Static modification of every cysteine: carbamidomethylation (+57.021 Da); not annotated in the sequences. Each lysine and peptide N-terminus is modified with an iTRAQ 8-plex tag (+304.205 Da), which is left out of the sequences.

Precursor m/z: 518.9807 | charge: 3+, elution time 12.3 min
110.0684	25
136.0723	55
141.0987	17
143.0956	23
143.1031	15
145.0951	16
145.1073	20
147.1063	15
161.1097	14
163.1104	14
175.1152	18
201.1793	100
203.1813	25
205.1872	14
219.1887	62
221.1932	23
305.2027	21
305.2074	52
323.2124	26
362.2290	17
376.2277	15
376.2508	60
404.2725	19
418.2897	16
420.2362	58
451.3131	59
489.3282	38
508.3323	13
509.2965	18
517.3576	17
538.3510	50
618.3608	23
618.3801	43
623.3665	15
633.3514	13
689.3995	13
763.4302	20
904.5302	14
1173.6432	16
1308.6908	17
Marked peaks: 451.3131 y1; 538.3510 y2; 376.2508 b1; 489.3282 b2; 618.3801 b3
Likeliest peptide: ALEATNLSK (confidence 99%)
Modified residues: only the fixed ones | Monoisotopic mass: 1553.9238 Da | Precursor mass error: -2.3 ppm | Bonds covered: 5 of 8 | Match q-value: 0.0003 | Observed mass: 1553.920 Da | Order not shown by the fragments: A4-L7

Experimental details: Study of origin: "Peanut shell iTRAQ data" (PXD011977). Source species: Arachis hypogaea. Recorded for this sample: run type: fraction series; material: shell; extract: high-pH reversed-phase peptide fraction; itraq channels: mixed treatment conditions. The proteins had been digested by trypsin. Recorded on TripleTOF 5600.